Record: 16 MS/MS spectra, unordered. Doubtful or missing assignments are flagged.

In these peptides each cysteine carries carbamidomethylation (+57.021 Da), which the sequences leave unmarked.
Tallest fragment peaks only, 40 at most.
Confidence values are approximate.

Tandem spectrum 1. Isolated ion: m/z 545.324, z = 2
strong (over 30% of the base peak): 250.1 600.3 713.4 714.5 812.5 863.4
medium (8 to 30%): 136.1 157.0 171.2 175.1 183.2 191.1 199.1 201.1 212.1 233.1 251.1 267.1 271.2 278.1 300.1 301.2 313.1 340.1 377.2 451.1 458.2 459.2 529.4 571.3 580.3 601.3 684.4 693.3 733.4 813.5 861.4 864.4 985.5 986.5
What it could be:
1. NYVLAQIIR | 90%
Modified residues: none; Formula: C50H84N14O13; Calculated monoisotopic mass: 1088.6342 Da
Fragment assignments: y(6) at 713.4, y(7) at 812.5, a(2) at 250.1, y(6) 13C at 714.5, y(5) at 600.3, y(7) 13C at 813.5, y(1) at 175.1, imm. Y at 136.1, b(2) at 278.1, b(3) at 377.2, y(1)-H2O at 157.0, y(4) at 529.4, y(5) 13C at 601.3, y(2)-NH3 at 271.2

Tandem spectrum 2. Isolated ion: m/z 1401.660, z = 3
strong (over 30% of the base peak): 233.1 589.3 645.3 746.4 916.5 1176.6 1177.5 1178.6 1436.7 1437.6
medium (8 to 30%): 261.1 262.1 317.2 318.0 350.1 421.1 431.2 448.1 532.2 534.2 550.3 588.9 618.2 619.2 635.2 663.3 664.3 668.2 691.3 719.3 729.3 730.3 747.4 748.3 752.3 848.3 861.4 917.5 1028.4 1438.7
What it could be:
1. GYEAEIDSYIDTQEYNENFGESIVPYPYGITSQIGLK | 90%
Modified residues: none; Formula: C190H276N42O66; Calculated monoisotopic mass: 4201.9532 Da
Fragment assignments: y(13) at 1436.7, y(11) at 1176.6, y(9) at 916.5, y(11) 13C at 1177.5, y(7) at 746.4, y(6) at 645.3, y(11)^2 at 589.3, y(7) 13C at 747.4, y(3) at 317.2, b(4) at 421.1, y(13)^2 at 719.3, b(5) at 550.3, y(9) 13C at 917.5, b(5)-H2O at 532.2, b(3) at 350.1, b(9) at 1028.4, b(8)-NH3 at 848.3, b(6) at 663.3, y(7)-NH3 at 729.3, a(6) at 635.2

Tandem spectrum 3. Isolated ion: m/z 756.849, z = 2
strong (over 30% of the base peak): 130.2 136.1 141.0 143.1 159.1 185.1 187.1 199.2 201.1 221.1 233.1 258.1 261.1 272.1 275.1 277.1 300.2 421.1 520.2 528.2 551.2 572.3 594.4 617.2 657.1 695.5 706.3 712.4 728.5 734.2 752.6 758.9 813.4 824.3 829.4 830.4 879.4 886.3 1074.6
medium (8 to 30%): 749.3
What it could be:
1. MEFEVELDSASQK | 55%
2. other | 45%
Fragment assignments: y(2) at 275.1, a(2) at 233.1, y(5) at 520.2, b(2) at 261.1

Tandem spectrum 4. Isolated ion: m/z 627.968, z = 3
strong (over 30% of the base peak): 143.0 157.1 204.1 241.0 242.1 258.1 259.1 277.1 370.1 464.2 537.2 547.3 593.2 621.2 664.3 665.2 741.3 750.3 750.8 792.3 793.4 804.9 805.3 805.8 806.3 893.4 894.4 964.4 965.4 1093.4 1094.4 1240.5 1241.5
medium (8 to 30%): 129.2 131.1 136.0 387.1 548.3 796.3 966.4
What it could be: no peptide assigned

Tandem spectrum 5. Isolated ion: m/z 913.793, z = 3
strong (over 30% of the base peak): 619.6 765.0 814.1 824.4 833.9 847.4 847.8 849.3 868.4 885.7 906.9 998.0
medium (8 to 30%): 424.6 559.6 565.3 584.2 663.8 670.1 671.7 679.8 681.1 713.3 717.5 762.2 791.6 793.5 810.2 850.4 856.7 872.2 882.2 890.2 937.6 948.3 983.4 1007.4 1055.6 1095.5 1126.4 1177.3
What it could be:
1. SNEAEITVEVVNQPPIATPENASTTK | 50%
2. other | 50%
Fragment assignments: y(19)^2 at 998.0, y(8) at 847.4, y(9) at 948.3, y(13)^2 at 663.8

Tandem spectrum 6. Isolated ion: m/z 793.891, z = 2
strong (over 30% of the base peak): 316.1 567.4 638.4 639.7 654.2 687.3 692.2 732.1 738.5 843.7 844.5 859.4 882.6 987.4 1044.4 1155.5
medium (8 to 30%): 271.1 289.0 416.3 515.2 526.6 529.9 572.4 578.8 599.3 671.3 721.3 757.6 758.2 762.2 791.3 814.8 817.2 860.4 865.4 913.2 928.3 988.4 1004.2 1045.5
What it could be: no reliable match

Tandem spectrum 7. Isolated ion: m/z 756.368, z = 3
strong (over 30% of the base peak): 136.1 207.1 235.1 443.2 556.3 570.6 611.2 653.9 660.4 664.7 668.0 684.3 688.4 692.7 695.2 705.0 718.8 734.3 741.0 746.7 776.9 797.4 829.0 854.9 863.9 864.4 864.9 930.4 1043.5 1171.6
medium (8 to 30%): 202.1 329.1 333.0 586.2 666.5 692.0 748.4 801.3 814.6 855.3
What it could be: unassigned

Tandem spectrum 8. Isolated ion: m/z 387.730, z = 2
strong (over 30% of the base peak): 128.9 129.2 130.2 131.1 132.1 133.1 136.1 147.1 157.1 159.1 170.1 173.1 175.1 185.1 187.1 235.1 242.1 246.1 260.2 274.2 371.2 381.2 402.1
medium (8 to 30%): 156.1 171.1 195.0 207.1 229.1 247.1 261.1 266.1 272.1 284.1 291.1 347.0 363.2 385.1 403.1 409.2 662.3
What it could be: unassigned

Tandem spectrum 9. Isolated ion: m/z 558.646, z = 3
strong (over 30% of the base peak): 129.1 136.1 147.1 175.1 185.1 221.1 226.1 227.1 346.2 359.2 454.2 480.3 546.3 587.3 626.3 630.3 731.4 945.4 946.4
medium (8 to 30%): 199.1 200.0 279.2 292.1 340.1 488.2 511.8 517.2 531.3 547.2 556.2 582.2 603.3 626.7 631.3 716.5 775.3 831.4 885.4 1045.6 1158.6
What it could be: unidentified

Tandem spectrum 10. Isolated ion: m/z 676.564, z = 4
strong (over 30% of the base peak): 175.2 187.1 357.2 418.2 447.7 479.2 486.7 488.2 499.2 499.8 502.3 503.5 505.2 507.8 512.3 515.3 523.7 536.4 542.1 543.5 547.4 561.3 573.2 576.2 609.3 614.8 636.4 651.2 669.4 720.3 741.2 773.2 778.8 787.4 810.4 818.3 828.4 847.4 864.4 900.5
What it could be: no peptide assigned

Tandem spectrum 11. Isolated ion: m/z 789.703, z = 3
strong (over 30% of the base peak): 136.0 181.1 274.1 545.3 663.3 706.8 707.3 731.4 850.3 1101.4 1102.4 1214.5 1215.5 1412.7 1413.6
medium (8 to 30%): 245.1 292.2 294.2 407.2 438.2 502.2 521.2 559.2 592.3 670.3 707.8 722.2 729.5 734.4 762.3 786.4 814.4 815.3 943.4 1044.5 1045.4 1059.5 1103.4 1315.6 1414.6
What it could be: no confident match

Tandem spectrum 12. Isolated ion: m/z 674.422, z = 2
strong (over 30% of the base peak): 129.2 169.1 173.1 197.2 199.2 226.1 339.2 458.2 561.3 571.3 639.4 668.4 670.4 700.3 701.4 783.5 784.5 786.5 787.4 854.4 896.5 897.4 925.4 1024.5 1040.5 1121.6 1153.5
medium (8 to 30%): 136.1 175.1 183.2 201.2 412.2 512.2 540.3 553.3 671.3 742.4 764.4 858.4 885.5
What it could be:
1. LKREAIITYLK | 35%
2. other | 65%
Fragment assignments: b(8) at 925.4, y(1)-H2O at 129.2, imm. Y at 136.1

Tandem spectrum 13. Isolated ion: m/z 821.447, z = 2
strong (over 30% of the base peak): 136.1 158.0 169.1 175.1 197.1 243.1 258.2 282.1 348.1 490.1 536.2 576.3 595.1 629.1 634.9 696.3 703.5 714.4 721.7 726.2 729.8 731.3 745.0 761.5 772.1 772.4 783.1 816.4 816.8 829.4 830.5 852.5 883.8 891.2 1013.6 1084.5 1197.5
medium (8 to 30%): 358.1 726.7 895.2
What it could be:
1. LAPVLEQNQM(ox)LLEK | 30%
2. other | 70%
Fragment assignments: b(3) at 282.1

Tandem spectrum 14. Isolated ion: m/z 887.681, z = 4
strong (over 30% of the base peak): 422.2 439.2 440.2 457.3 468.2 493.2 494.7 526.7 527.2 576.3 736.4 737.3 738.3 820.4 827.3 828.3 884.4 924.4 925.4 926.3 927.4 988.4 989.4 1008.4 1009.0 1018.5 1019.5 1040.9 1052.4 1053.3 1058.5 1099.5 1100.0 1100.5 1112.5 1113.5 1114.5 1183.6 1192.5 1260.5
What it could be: unknown

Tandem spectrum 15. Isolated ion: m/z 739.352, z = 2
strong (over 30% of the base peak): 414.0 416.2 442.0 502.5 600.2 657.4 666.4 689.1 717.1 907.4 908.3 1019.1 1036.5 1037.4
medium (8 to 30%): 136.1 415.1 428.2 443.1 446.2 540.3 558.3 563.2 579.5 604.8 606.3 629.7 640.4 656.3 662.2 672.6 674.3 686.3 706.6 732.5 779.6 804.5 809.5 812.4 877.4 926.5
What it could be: not identified

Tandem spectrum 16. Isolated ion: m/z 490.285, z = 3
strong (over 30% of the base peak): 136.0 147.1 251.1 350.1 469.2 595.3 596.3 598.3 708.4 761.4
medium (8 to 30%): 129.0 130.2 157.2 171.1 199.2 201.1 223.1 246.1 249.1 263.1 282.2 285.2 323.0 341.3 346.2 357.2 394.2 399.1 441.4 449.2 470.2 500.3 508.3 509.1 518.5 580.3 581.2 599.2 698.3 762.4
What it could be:
1. KAVGLEYISYVVK | 98%
Modified residues: none; Formula: C70H113N15O19; Calculated monoisotopic mass: 1467.8337 Da
Fragment assignments: y(5) at 595.3, imm. Y at 136.0, b(6) at 598.3, y(5) 13C at 596.3, b(7) at 761.4, y(1) at 147.1, y(6) at 708.4, b(5) at 469.2, y(2) at 246.1, b(6) 13C at 599.2, y(4) at 508.3, b(7) 13C at 762.4, b(6)-H2O at 580.3, b(3)-NH3 at 282.2

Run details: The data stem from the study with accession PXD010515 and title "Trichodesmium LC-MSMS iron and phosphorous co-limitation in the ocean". Species sampled: Trichodesmium erythraeum IMS101. Trichodesmium erythraeum IMS101 was grown under replete, iron-limited, phosphorus-limited and Fe/P co-limited conditions. Cell lines had been selected under 380 or 750 ppm CO2 for about 7 years. The study compares label-free proteomes across nutrient and CO2 treatments with three biological replicates each. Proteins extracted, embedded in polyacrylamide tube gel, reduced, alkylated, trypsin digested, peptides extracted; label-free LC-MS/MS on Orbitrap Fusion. The sample was digested using trypsin. Measurements were performed with Orbitrap Fusion as the instrument. Fragment m/z values are accurate only to about 0.5.